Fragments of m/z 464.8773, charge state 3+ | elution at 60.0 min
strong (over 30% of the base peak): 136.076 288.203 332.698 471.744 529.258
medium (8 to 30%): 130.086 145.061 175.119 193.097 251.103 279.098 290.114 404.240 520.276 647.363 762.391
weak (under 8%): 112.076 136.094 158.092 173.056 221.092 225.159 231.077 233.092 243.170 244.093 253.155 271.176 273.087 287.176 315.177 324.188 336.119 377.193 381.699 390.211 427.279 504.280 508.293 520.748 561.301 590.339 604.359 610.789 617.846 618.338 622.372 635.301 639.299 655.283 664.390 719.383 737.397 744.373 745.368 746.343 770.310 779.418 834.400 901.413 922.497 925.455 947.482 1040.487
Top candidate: DGYDYDGYRLR
How sure: 99%
Chemical formula: C61H85N17O21 | Monoisotopic mass: 1391.6106 Da | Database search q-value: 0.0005 | Protein match: Serine/arginine-rich splicing factor 1 (Srsf1, Q6PDM2) | Location: 75-85 | Taxon: Mus musculus | Precursor neutral mass: 1391.610 Da
Explained peaks:
136.076 imm(Y)
136.094 y2-NH3^2
145.061 a2
158.092 y1-NH3
173.056 b2
175.119 y1
193.097 int. GY-CO
221.092 int. GY
251.103 int. YD-CO
271.176 y2-NH3
279.098 int. YD
288.203 y2
324.188 y5-NH3^2
332.698 y5^2
336.119 b3
377.193 int. GYR
381.699 y6-NH3^2
390.211 y6^2
427.279 y3-NH3
471.744 y7^2
520.748 y8-NH3^2
529.258 y8^2
590.339 y4-NH3
610.789 y9^2
639.299 y10^2
647.363 y5-NH3
664.390 y5
762.391 y6-NH3
779.418 y6
925.455 y7-NH3
1040.487 y8-NH3

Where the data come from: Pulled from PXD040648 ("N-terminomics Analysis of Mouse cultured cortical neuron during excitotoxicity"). The material is from Mus musculus. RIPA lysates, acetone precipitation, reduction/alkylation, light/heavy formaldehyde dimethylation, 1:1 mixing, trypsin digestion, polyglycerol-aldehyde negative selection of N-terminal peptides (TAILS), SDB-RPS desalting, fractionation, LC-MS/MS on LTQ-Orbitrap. Experimental condition: strain: C57BL/6; material: primary cortical neurons (embryonic, 7 days in vitro); medium: neurobasal medium with B27; extract: N-terminal peptide enrichment (TAILS); fraction: fraction 2. Digestion of the proteins employed trypsin. The fragmentation method was HCD, and the measurements were made on LTQ Orbitrap.